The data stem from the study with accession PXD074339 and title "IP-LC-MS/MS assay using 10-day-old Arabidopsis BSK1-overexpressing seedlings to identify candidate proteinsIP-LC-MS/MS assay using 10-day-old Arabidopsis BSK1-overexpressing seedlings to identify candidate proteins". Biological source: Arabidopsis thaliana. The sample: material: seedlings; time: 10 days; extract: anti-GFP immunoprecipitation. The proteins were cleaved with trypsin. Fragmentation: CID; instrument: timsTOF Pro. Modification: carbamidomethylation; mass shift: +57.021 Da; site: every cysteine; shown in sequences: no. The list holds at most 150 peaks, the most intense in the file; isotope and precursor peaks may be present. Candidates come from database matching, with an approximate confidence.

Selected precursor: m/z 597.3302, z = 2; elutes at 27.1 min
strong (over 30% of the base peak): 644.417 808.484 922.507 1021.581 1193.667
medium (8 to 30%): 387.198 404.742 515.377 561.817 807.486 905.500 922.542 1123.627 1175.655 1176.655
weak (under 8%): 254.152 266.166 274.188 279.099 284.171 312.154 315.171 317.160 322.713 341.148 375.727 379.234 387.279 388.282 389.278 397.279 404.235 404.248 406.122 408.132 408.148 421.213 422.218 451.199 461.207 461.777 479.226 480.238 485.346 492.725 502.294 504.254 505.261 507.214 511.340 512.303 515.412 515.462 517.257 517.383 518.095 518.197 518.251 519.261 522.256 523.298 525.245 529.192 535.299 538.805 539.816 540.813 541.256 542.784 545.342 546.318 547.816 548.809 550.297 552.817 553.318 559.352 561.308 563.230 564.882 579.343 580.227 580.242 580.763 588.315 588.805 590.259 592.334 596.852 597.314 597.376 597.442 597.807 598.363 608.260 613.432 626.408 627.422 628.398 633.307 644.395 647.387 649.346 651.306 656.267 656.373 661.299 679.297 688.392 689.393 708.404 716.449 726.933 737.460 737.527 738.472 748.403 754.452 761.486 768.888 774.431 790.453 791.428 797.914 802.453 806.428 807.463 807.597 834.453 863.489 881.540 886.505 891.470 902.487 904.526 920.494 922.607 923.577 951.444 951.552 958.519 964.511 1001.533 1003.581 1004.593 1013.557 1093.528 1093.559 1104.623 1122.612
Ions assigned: 254.15 = b3-H2O, 274.19 = y2, 279.10 = internal DY, 322.71 = y5++, 387.20 = b4, 387.28 = y3, 388.28 = y3 M+1, 404.25 = y6++, 408.15 = internal DYE, 421.21 = internal YEK, 502.29 = y8-H2O++, 507.21 = internal VDYE, 515.38 = y4, 552.82 = y9-H2O++, 553.32 = y9-H2O++ M+1, 561.82 = y9++, 588.32 = precursor-H2O++, 588.81 = precursor-NH3++, 626.41 = y5-H2O, 644.42 = y5, 651.31 = a6, 661.30 = b6-H2O, 679.30 = b6, 790.45 = y6-NH3, 807.46 = y6, 902.49 = b8-H2O, 905.50 = y7-NH3, 920.49 = b8, 922.51 = y7, 1001.53 = b9-H2O, 1003.58 = y8-H2O, 1004.59 = y8-H2O M+1, 1021.58 = y8, 1104.62 = y9-H2O, 1122.61 = y9, 1193.67 = precursor
Proposed sequence: ATVDYEKIVR
Confidence: high
Modifications: none; Elemental formula: C53H88N14O17; Mass error: +0.6 ppm; Backbone bonds with an ion: 8 of 9; Neutral mass: 1192.646 Da; Residues the ladder does not order: V9-R10